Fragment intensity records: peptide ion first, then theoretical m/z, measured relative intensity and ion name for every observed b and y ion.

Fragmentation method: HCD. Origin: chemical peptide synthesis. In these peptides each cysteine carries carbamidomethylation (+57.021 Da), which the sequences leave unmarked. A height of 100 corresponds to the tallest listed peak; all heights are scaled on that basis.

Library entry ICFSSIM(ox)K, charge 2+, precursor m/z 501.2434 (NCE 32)
147.113 / 8 <y1>,
274.122 / 56 <b2>,
294.148 / 40 <y2>,
407.232 / 13 <y3>,
421.190 / 3 <b3>,
444.701 / 23 <y7^2+>,
494.264 / 16 <y4>,
581.296 / 47 <y5>,
595.254 / 2 <b5>,
728.365 / 100 <y6>,
888.395 / 59 <y7>

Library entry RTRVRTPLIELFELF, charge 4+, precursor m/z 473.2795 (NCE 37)
166.086 / 66 <y1>,
279.170 / 9 <y2>,
327.542 / 3 <b8^3+>,
365.237 / 6 <b9^3+>,
408.251 / 66 <b10^3+>,
445.945 / 27 <b11^3+>,
490.809 / 19 <b8^2+>,
494.968 / 4 <b12^3+>,
537.982 / 3 <b13^3+>,
547.351 / 16 <b9^2+>,
611.873 / 100 <b10^2+>,
668.415 / 41 <b11^2+>,
669.427 / 6 <b5>,
741.949 / 14 <b12^2+>,
770.474 / 1 <b6>,
806.470 / 9 <b13^2+>,
980.611 / 14 <b8>,
1093.695 / 3 <b9>

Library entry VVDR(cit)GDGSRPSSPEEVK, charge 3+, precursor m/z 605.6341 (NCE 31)
147.113 / 13 <y1>,
199.144 / 37 <b2>,
246.181 / 22 <y2>,
314.171 / 10 <b3>,
375.224 / 4 <y3>,
514.772 / 1 <y9^2+>,
558.288 / 7 <y10^2+>,
586.799 / 33 <y11^2+>,
601.319 / 5 <y5>,
644.312 / 9 <y12^2+>,
672.823 / 100 <y13^2+>,
688.351 / 1 <y6>,
700.326 / 1 <b7>,
751.366 / 17 <y14^2+>,
808.879 / 87 <y15^2+>,
858.413 / 14 <y16^2+>,
872.436 / 6 <y8>,
1172.591 / 2 <y11>,
1344.639 / 2 <y13>

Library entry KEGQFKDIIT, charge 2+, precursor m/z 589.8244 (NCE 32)
120.066 / 18 <y1>,
233.150 / 47 <y2>,
258.145 / 20 <b2>,
417.211 / 68 <b7^2+>,
443.225 / 7 <b4>,
461.256 / 4 <y8^2+>,
473.753 / 100 <b8^2+>,
530.295 / 24 <b9^2+>,
589.356 / 39 <y5>,
718.388 / 31 <b6>,
736.424 / 10 <y6>,
833.415 / 50 <b7>,
921.504 / 16 <y8>,
946.499 / 96 <b8>,
1050.547 / 10 <y9>,
1059.583 / 6 <b9>